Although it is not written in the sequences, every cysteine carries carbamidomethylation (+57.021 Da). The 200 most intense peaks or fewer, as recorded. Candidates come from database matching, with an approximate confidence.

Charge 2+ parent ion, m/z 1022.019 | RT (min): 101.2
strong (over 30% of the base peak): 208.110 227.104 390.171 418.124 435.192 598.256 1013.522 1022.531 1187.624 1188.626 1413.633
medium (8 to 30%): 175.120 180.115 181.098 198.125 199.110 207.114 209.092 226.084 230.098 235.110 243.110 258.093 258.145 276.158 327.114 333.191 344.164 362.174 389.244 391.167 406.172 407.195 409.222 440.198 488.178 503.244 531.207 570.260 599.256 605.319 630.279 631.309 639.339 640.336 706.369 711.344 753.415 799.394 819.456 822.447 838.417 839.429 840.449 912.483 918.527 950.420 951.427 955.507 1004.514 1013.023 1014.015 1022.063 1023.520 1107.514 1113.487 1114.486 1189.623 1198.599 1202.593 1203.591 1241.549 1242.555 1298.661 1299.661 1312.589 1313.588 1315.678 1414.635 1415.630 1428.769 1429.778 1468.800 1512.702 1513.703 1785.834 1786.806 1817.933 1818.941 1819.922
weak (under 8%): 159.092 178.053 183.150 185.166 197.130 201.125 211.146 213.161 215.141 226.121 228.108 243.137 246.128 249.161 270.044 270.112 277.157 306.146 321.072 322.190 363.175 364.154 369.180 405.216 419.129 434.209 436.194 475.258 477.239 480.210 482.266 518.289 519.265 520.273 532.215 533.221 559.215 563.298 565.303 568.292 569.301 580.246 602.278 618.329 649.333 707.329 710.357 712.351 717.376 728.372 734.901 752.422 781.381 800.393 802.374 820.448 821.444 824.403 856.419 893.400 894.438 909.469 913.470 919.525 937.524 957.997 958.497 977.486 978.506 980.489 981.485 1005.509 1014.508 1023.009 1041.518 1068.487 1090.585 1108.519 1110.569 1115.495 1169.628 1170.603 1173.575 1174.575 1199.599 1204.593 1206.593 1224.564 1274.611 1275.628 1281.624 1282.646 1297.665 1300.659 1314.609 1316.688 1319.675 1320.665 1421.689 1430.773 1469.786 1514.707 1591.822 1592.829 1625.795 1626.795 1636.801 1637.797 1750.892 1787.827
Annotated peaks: y2+ at 276.158 | y3+ at 389.244 | y4+ at 518.289 | y5+ at 605.319 | y6+ at 706.369 | y7+ at 819.456 | y8+ at 918.527 | y10+ at 1090.585 | y11+ at 1187.624 | y12+ at 1315.678 | y13+ at 1428.769 | y14+ at 1591.822 | y16+ at 1817.933 | y16++ at 909.469 | y17++ at 957.997 | b2+ at 226.121 | b6+ at 728.372 | b7+ at 856.419 | y2-H2O+ at 258.145 | y11-H2O+ at 1169.628 | y11-NH3+ at 1170.603 | y12-H2O+ at 1297.665 | y12-NH3+ at 1298.661 | y12-H2O++ at 649.333 | b2-H2O+ at 208.110 | b2-NH3+ at 209.092 | b3-NH3+ at 306.146 | b4-H2O+ at 434.209 | b4-NH3+ at 435.192 | b5-NH3+ at 598.256 | b6-H2O+ at 710.357 | b6-NH3+ at 711.344 | b7-H2O+ at 838.417 | b10-H2O+ at 1107.514 | b11-H2O+ at 1206.593 | b12-H2O+ at 1319.675 | b13-NH3+ at 1421.689 | b15-H2O+ at 1636.801 | b16-NH3+ at 1750.892 | a2+ at 198.125 | prec-H2O++ at 1013.023 | prec-NH3++ at 1013.522 | PGD internal at 270.112 | PGDV internal at 369.180 | PEY internal at 390.171 | YLQ internal at 405.216 | PGDVL internal at 482.266 | b4-NH3+ isotope at 436.194 | b5-NH3+ isotope at 599.256 | b6-NH3+ isotope at 712.351 | y8+ isotope at 919.525 | y17++ isotope at 958.497 | prec-NH3++ isotope at 1014.015 | prec-NH3++ 2nd isotope at 1014.508 | b10-H2O+ isotope at 1108.519 | y11+ isotope at 1188.626 | y11+ 2nd isotope at 1189.623 | y12-NH3+ isotope at 1299.661 | y12-NH3+ 2nd isotope at 1300.659 | y12+ isotope at 1316.688 | y13+ isotope at 1429.778 | y13+ 2nd isotope at 1430.773 | y14+ isotope at 1592.829 | b15-H2O+ isotope at 1637.797 | y16+ isotope at 1818.941
Assignment: QPPEYLQPGDVLTSEIEK (prob. 99%)
Molecular formula: C91H143N21O32; Calculated mass: 2042.0208 Da; Share of listed intensity explained: 39%; Bond coverage: 14 of 17; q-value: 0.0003; Order not fixed by the main ion series: P3-E4, G9-D10, E17-K18

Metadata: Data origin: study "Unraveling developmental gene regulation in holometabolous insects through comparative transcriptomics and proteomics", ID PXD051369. The origin of the sample is Bombyx mori. Experimental condition: material: whole animal; time: egg, freshly laid (white); stage: egg. Protein cleavage by trypsin. Mass spectrometer: Orbitrap Exploris 480. Fragmentation method: HCD.